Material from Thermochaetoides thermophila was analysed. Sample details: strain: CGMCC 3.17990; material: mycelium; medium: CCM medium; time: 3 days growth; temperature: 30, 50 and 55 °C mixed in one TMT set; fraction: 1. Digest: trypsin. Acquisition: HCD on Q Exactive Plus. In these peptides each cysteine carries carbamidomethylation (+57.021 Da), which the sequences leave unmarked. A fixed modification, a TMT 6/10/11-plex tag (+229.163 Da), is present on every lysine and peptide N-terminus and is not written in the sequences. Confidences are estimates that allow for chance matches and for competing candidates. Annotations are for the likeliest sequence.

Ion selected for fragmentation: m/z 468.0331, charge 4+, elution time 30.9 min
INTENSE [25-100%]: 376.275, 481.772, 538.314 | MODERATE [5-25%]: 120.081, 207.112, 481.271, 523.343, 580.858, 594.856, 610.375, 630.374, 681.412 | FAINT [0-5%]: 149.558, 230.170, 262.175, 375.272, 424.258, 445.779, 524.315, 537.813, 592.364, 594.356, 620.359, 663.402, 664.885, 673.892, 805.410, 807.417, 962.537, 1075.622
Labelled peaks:
imm F	120.081
cleaved tag	230.170
y2^2	262.175
y1	376.275
b3^2	424.258
y6-17^2	445.779
b4^2	481.772
y2	523.343
b5^2	538.314
y3-18	592.364
b6^2	594.856
y3	610.375
b7^2	630.374
y4-18	663.402
b8-18^2	664.885
b8^2	673.892
y4	681.412
b4	962.537
b5	1075.622
Top hit: KMEDLIASFK, 99%
Chemical formula: C77[13C]12H148N15[15N]3O22S | Monoisotopic mass: 1868.1050 Da | Bonds covered: 7 of 9 | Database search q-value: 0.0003 | From protein: Chorismate synthase (CTHT_0015480, G0S202) | Precursor neutral mass: 1868.103 Da